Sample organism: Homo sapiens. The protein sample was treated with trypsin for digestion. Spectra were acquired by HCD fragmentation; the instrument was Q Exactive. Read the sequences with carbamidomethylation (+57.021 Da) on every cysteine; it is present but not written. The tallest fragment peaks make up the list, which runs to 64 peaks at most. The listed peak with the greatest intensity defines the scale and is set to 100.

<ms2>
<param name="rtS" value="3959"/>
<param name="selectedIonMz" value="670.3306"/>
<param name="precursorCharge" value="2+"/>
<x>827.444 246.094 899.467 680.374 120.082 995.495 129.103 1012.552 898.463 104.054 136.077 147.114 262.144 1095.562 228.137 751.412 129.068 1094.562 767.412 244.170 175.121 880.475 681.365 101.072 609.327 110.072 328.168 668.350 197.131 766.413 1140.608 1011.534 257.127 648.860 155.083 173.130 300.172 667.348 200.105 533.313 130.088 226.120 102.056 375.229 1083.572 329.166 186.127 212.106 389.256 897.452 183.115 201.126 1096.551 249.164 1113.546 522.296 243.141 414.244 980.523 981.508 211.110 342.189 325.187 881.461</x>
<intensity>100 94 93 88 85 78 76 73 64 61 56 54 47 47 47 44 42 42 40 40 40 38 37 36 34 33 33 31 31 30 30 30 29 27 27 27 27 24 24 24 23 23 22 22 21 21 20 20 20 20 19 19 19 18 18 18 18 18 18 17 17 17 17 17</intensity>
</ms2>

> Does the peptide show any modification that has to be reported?
No, none.

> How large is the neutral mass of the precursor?
M = (m/z − 1.00728) × 2 = 1338.647 Da.

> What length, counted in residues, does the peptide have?
12 residues long.

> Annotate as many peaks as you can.
  175.121 y1
  533.313 y5
  680.374 y6
  751.412 y7
  880.475 y8
  995.495 y9
  1094.562 y10
  246.094 b2
  102.056 E immonium
  104.054 M immonium
  120.082 F immonium
  1095.562 y10 M+1

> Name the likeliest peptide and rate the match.
MNVDEAFSSLAR
Certainty: very strong
Other possibilities: none

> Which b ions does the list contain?
b2.